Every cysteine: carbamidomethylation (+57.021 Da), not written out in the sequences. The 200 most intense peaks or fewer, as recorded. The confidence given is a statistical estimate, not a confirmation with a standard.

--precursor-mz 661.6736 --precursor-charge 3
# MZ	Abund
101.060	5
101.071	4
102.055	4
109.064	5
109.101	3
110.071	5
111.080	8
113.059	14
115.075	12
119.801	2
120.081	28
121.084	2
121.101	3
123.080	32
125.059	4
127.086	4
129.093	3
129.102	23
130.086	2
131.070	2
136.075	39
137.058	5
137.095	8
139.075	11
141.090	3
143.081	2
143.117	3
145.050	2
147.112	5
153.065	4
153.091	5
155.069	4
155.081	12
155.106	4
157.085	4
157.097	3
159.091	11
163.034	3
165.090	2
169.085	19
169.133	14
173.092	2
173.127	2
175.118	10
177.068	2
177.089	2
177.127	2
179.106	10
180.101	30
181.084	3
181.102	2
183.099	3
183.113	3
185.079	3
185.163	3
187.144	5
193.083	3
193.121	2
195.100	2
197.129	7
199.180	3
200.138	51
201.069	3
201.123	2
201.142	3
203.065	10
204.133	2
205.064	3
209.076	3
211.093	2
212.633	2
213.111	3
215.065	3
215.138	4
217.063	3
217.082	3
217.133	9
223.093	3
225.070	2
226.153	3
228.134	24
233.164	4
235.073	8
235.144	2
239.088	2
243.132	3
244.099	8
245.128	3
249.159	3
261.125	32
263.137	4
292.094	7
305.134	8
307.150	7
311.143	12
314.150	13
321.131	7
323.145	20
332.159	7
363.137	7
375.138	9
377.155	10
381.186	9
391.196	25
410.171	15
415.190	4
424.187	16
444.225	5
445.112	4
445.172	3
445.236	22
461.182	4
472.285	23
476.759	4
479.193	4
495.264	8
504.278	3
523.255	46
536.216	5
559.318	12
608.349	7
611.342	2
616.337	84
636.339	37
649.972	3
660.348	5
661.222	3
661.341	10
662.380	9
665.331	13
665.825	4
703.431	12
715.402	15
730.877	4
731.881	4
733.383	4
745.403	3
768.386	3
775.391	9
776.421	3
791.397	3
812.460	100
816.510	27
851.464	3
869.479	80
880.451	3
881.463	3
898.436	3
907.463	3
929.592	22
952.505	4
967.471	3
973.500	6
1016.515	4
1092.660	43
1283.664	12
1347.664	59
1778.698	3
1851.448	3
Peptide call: IM(+15.99)YVLPFSM(+15.99)GPVGSPLSR [99%]
Formula: C90H143N21O25S2
Calculated monoisotopic mass: 1982.0005 Da
Bond coverage: 13 of 17
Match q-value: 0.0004
Residues whose order the peaks leave open: I1-M2, P6-F7, P15-S17
Assignments:
175.118,y(1)
472.285,y(4)
559.318,y(5)
616.337,y(6)
715.402,y(7)
812.460,y(8)
869.479,y(9)
1016.515,y(10)
1347.664,y(13)
730.877,y(14) 2+
261.125,b(2)
424.187,b(3)
523.255,b(4)
636.339,b(5)
880.451,b(7)
228.134,y(4)-NH3 2+
851.464,y(9)-H2O
1283.664,y(13)-CH4SO
665.331,y(13)-H2O 2+
197.129,b(2)-CH4SO
495.264,a(4)
127.086,int. GP-CO
129.102,int. VG-CO
155.081,int. GP
157.097,int. VG
173.127,int. LS-CO
177.068,int. M(+15.99)G-CO
183.113,int. LS-H2O
201.123,int. LS
205.064,int. M(+15.99)G
217.063,int. SM(+15.99)-H2O
217.133,int. PF-CO
235.073,int. SM(+15.99)
235.144,int. YV-CO
245.128,int. PF
263.137,int. YV
292.094,int. SM(+15.99)G
314.150,int. PFS-H2O
332.159,int. PFS
410.171,int. M(+15.99)YV
479.193,int. PFSM(+15.99)
536.216,int. PFSM(+15.99)G
120.081,F immonium
136.075,Y immonium
121.084,F immonium isotope

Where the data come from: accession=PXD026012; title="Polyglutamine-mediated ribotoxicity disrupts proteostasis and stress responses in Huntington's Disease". Organisms in this study: Homo sapiens and Mus musculus. The sample: method: HCD, Orbitrap MS/MS peak list (MaxQuant). The protease used was trypsin. Fragments with a clear isotope pattern were recalculated as singly charged ions.